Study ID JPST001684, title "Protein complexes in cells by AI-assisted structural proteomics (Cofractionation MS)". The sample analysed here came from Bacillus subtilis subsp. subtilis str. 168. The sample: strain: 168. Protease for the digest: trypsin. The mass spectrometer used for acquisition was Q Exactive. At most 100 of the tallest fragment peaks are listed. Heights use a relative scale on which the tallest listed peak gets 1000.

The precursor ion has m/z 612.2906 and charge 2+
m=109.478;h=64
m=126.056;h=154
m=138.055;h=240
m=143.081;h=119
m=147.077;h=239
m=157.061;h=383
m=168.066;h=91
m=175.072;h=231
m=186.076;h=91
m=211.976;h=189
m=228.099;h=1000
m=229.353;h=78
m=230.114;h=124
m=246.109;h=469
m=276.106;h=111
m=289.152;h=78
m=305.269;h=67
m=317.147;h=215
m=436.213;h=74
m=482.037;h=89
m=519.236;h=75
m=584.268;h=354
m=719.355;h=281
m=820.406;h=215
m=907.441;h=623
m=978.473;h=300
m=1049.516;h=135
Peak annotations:
519.236	y4
719.355	y6
820.406	y7
907.441	y8
978.473	y9
1049.516	y10
175.072	b2
246.109	b3
317.147	b4
157.061	b2-H2O
228.099	b3-H2O
147.077	a2
289.152	a4
143.081	internal AA
230.114	internal SAA
Best hit: SSAASTSLDQEK
Certainty: 99%
Mods: none | Chemical formula: C48H82N14O23 | Precursor error: -0.9 ppm | Explained intensity: 74% | Cleavages seen: 6 of 11 | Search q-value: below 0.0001 | Species: Bacillus subtilis | Order not fixed by the main ion series: S7-L8, D9-K12